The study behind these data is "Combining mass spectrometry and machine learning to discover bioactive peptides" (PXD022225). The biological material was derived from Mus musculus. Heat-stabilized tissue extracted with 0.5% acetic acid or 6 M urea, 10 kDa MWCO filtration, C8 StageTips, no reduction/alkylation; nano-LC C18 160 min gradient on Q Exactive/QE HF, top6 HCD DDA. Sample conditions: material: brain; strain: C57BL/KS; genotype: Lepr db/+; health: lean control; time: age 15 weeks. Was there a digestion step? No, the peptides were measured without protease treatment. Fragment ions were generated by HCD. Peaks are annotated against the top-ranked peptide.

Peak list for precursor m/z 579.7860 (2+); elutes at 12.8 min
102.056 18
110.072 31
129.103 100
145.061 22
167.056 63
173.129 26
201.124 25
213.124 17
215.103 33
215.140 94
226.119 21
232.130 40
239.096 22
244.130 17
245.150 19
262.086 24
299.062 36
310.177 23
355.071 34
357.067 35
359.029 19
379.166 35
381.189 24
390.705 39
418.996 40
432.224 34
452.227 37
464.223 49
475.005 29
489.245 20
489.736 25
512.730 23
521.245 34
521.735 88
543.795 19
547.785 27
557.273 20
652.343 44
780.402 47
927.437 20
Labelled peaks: y2 232.130, y3 379.166, b2 244.130, b3 381.189, b4 452.227, b6 652.343, b7 780.402, b7^2+ 390.705, b8 927.437, b8^2+ 464.223, b9^2+ 521.245, y2-NH3 215.103, b2-H2O 226.119, b9-NH3^2+ 512.730, prec-CH4SO^2+ 547.785, Imm-H 110.072
Sequence: KDHASIQM[Oxidation]NV - very strong, 99%
Modifications: oxidation on M8 | Calculated monoisotopic mass: 1157.5499 Da | Precursor mass error: +6.5 ppm | Cleavages seen: 7 of 9 | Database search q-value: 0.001 | Precursor neutral mass: 1157.557 Da | Stretches of unproven order: K1-D2, S5-I6